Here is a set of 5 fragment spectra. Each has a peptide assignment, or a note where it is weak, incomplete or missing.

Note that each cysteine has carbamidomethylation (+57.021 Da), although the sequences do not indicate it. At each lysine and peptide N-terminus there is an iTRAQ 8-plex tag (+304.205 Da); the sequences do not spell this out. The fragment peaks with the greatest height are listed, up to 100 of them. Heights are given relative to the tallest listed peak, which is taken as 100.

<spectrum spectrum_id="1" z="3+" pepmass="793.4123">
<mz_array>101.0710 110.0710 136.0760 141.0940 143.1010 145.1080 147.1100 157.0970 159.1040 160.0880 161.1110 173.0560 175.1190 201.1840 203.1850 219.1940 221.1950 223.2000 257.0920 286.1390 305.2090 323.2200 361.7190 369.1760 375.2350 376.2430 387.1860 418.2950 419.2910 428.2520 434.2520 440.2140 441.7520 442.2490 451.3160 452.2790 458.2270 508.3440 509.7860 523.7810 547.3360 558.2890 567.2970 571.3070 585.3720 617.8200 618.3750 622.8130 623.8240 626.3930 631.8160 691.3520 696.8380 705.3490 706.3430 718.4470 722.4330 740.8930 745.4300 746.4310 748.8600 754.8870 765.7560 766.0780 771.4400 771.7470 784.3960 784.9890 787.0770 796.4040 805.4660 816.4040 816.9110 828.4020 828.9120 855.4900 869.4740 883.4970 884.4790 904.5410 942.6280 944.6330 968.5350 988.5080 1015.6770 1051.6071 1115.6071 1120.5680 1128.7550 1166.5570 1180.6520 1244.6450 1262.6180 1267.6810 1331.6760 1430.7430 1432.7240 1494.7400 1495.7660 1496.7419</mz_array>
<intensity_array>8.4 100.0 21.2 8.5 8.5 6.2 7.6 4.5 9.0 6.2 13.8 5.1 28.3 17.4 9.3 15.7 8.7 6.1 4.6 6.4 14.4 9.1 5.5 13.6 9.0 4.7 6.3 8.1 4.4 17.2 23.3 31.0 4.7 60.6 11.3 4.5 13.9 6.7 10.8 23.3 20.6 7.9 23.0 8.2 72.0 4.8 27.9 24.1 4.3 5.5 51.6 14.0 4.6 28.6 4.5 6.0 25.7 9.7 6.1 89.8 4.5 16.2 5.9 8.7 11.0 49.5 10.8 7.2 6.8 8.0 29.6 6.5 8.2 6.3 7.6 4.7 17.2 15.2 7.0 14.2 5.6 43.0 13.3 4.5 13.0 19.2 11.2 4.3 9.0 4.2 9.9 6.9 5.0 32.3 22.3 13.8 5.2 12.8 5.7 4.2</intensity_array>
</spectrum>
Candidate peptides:
1) ELAQHYSEFVM(+15.99)HPISLR via the M+1 peak	secure, 99%
Intensity explained: 64% | Bonds covered: 14 of 16 | Stretches of unproven order: P13-I14, S15-L16
Peak identities: 101.0710 (immonium Q); 110.0710 (immonium H); 136.0760 (immonium Y); 175.1190 (y1); 361.7190 (y6++); 375.2350 (y3); 434.2520 (b1); 442.2490 (b5++); 523.7810 (b6++); 547.3360 (b2); 558.2890 (b7-H2O++); 567.2970 (b7++); 585.3720 (y5); 618.3750 (b3); 622.8130 (b8-H2O++); 631.8160 (b8++); 696.8380 (b9-NH3++); 705.3490 (b9++); 722.4330 (y6); 746.4310 (b4); 754.8870 (b10++); 771.7470 (prec-CH4SO+++); 787.0770 (prec-H2O+++); 805.4660 (y7-CH4SO); 816.4040 (y13++); 816.9110 (y13++ iso1); 828.4020 (b11++); 869.4740 (y7); 883.4970 (b5); 904.5410 (y8-CH4SO); 968.5350 (y8); 1051.6071 (y9-CH4SO); 1115.6071 (y9); 1180.6520 (y10-CH4SO); 1244.6450 (y10); 1262.6180 (b8); 1267.6810 (y11-CH4SO); 1331.6760 (y11); 1430.7430 (y12-CH4SO); 1494.7400 (y12)

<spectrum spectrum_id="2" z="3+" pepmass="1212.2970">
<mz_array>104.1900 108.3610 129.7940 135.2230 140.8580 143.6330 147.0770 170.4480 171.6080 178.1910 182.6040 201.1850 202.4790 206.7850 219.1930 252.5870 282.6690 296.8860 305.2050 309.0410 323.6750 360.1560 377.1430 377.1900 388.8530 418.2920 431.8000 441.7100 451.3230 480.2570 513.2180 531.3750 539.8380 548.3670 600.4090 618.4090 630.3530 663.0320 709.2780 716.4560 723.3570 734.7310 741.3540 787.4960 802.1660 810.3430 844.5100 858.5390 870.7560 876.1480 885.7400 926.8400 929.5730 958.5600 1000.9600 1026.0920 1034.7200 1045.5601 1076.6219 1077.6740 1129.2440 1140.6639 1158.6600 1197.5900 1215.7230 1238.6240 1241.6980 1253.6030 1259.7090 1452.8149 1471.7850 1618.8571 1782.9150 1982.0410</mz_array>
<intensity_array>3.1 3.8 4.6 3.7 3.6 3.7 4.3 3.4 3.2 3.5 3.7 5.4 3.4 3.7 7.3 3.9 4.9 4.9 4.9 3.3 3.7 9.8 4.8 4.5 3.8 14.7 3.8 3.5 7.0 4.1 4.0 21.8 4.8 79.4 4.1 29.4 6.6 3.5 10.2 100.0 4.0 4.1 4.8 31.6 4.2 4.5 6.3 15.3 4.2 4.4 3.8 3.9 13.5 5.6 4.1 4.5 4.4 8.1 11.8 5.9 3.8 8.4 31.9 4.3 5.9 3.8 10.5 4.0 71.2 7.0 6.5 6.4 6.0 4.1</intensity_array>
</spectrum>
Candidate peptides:
1) LLSPENSITPDFYADTIN(+0.98)DFFAAAPAPK	uncertain, 60%
2) LLSPENSITPDFYADTINDFFAAAPAPK via the M+1 peak	outside chance, 30%
The extra dalton could be deamidation or an isotope peak.
Peak identities, assuming the first: 360.1560 (internal PDF); 418.2920 (b1); 451.3230 (y1); 531.3750 (b2); 548.3670 (y2); 600.4090 (b3-H2O); 618.4090 (b3); 709.2780 (internal PDFYAD); 716.4560 (y4); 787.4960 (y5); 844.5100 (b5); 858.5390 (y6); 929.5730 (y7); 958.5600 (b6); 1076.6219 (y8); 1140.6639 (b8-H2O); 1158.6600 (b8); 1241.6980 (b9-H2O); 1259.7090 (b9); 1471.7850 (b11); 1618.8571 (b12); 1782.9150 (y14)

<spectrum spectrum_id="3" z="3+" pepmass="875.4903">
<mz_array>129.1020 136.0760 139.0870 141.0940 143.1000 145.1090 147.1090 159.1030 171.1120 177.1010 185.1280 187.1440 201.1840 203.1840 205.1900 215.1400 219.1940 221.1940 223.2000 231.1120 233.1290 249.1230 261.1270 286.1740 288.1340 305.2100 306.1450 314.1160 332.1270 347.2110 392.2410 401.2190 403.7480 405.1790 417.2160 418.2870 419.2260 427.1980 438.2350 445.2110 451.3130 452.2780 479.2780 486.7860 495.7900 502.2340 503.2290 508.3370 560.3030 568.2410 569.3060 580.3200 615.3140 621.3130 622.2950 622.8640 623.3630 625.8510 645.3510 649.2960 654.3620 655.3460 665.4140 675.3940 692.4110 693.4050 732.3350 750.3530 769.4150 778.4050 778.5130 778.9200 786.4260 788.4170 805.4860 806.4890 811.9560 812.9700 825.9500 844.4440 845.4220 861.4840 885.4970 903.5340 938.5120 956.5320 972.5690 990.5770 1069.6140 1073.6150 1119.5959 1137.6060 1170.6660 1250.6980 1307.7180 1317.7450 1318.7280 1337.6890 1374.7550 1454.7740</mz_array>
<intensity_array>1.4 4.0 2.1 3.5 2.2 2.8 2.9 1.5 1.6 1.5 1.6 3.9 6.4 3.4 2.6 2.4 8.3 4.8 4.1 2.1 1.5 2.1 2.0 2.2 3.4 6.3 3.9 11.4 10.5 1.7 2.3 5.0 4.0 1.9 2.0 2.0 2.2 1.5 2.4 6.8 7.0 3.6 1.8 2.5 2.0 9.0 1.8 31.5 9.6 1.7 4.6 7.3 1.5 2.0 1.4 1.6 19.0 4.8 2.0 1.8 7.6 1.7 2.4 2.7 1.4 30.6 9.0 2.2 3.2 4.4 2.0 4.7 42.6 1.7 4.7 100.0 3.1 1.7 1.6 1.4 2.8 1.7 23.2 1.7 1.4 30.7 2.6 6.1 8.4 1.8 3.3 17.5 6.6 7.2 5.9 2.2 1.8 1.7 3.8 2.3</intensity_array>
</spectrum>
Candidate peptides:
1) SSTILPSM(+15.99)IGFTIAVYN(+0.98)GK	secure, 99%
Intensity explained: 74% | Bonds covered: 18 of 18 | Stretches of unproven order: none
Peak identities: 136.0760 (immonium Y); 171.1120 (internal IG); 185.1280 (internal IA); 187.1440 (internal TI-CO); 215.1400 (internal TI); 231.1120 (internal FT-H2O); 233.1290 (internal M(+15.99)I-CO); 249.1230 (internal FT); 261.1270 (internal M(+15.99)I); 286.1740 (internal TIA); 288.1340 (internal GFT-H2O); 305.2100 (whole tag); 306.1450 (internal GFT); 314.1160 (internal PSM(+15.99)-H2O); 332.1270 (internal PSM(+15.99)); 392.2410 (b1); 405.1790 (internal SM(+15.99)IG); 419.2260 (internal IGFT); 445.2110 (internal LPSM(+15.99)); 451.3130 (y1); 479.2780 (b2); 502.2340 (internal PSM(+15.99)IG); 508.3370 (y2); 580.3200 (b3); 623.3630 (y3); 649.2960 (internal PSM(+15.99)IGF); 665.4140 (a4); 675.3940 (b4-H2O); 693.4050 (b4); 769.4150 (y4-NH3); 786.4260 (y4); 806.4890 (b5); 885.4970 (y5); 903.5340 (b6); 956.5320 (y6); 972.5690 (b7-H2O); 990.5770 (b7); 1069.6140 (y7); 1073.6150 (b8-CH4SO); 1119.5959 (b8-H2O); 1137.6060 (b8); 1170.6660 (y8); 1250.6980 (b9); 1307.7180 (b10); 1317.7450 (y9); 1374.7550 (y10); 1454.7740 (b11)

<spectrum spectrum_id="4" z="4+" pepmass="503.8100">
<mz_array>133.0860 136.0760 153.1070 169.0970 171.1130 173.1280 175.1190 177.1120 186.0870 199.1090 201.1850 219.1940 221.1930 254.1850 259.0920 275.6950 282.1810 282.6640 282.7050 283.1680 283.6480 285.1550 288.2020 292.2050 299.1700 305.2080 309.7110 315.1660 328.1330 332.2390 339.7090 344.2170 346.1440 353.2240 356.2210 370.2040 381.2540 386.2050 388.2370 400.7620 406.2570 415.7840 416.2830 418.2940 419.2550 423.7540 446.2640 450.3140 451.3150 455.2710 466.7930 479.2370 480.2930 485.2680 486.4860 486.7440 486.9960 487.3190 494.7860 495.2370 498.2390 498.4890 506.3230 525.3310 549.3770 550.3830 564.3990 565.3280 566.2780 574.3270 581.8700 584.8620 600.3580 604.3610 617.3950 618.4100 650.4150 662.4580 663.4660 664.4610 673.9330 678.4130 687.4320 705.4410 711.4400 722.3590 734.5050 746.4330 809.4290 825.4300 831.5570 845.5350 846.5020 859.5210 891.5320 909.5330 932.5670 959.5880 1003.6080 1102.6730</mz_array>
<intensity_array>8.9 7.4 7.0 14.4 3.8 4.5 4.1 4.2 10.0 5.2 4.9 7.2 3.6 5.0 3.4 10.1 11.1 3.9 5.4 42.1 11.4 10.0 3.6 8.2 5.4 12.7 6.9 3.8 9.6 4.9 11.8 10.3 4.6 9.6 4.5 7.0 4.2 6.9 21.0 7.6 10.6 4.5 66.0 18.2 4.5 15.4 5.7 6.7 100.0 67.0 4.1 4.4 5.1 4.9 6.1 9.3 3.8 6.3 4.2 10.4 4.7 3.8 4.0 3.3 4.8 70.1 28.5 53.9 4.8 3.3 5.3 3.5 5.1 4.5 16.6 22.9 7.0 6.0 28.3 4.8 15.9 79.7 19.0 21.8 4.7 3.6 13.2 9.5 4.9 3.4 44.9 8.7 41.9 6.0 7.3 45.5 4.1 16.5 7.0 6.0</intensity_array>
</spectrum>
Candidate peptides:
1) TVLSLNAVPTM(+15.99)LK via the M+1 peak	secure, 99%
Intensity explained: 31% | Bonds covered: 9 of 12 | Stretches of unproven order: V2-L3, L5-N6, P9-T10
Peak identities: 282.7050 (y2++); 285.1550 (internal NAV); 299.1700 (internal LNA); 315.1660 (internal SLN); 328.1330 (internal PTM(+15.99)-H2O); 346.1440 (internal PTM(+15.99)); 356.2210 (y3++); 406.2570 (b1); 446.2640 (y5-H2O++); 451.3150 (y1); 455.2710 (y5++); 487.3190 (b2-H2O); 564.3990 (y2); 618.4100 (b3); 687.4320 (b4-H2O); 705.4410 (b4); 711.4400 (y3); 845.5350 (y5-CH4SO); 891.5320 (y5-H2O); 909.5330 (y5); 932.5670 (b6); 1003.6080 (b7); 1102.6730 (b8)

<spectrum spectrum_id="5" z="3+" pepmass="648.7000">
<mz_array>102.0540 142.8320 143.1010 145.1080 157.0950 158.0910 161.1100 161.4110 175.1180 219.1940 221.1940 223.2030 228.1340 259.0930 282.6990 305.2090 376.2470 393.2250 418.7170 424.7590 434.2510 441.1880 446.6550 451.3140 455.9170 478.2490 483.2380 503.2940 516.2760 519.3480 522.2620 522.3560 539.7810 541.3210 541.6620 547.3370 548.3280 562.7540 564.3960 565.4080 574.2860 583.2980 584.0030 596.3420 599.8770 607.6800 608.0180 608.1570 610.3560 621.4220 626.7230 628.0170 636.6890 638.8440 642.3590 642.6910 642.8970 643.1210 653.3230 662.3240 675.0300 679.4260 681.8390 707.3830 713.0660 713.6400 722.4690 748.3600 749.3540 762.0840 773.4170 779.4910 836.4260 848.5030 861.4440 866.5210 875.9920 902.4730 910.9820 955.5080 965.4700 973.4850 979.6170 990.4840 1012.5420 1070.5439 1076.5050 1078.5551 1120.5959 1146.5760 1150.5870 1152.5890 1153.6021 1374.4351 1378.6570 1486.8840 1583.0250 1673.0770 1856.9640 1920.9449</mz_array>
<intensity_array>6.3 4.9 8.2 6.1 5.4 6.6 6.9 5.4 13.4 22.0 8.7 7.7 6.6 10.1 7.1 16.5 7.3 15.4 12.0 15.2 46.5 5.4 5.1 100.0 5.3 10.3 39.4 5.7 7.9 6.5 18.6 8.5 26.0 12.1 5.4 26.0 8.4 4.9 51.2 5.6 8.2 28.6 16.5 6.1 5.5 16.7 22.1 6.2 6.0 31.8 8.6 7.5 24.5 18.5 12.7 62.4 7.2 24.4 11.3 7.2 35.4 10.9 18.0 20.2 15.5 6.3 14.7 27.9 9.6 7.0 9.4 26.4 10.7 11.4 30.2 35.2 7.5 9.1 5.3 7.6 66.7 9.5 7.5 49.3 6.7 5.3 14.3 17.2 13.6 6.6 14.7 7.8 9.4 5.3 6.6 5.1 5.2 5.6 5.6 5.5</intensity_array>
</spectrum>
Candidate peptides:
1) DSTVQ(+0.98)ELSGTGLK	secure, 99%
Intensity explained: 32% | Bonds covered: 9 of 12 | Stretches of unproven order: D1-V4
Peak identities: 102.0540 (immonium E); 305.2090 (whole tag); 424.7590 (y6-H2O++); 451.3140 (y1); 564.3960 (y2); 621.4220 (y3); 642.6910 (prec-H2O+++); 707.3830 (b4); 722.4690 (y4); 779.4910 (y5); 836.4260 (b5); 848.5030 (y6-H2O); 866.5210 (y6); 965.4700 (b6); 1078.5551 (b7)

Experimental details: The sample derives from Phaeodactylum tricornutum. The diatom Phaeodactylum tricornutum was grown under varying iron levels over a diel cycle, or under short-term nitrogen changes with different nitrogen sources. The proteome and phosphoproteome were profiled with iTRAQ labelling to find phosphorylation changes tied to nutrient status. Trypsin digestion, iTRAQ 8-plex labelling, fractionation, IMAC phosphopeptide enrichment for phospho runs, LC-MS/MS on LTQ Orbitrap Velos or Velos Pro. Peptides were generated by digestion with trypsin. Source instrument: LTQ Orbitrap Velos.